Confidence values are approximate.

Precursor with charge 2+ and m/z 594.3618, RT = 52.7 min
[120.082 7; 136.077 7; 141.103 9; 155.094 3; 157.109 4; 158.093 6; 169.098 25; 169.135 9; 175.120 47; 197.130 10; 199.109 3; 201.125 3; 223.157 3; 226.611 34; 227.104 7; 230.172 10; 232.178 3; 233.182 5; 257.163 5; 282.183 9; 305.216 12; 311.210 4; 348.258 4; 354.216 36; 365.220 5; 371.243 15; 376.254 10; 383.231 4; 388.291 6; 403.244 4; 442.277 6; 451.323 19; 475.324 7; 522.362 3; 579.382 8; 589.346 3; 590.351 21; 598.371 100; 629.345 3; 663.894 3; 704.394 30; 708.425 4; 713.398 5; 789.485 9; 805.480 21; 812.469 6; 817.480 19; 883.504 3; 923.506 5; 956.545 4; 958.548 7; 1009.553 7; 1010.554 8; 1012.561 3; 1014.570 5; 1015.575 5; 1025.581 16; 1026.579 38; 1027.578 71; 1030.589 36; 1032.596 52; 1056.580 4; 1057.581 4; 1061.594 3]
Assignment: [TMTpro]-AVDGGIPVR
Reliability: 99%
Theoretical neutral mass: 1186.6995 Da
Protein match: Protocadherin Fat 3 (Fat3, Q8BNA6)
Residues: 2679-2687
Taxon: Mus musculus
Explained peaks:
* 157.109 = y1-H2O
* 158.093 = y1-NH3
* 175.120 = y1
* 257.163 = y2-NH3
* 305.216 = tag ion
* 348.258 = a1
* 354.216 = y3-NH3
* 371.243 = y3
* 376.254 = b1
* 475.324 = b2
* 590.351 = b3
* 598.371 = y6
* 704.394 = b5
* 713.398 = y7
* 789.485 = a6
* 812.469 = y8
* 817.480 = b6

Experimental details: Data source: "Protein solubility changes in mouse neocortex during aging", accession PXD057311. Species: Mus musculus. Sample conditions: run type: fraction series; material: neocortex; fraction: basic pH fraction 54. For digestion, trypsin was used. Recorded with HCD fragmentation (instrument: Orbitrap Exploris 480).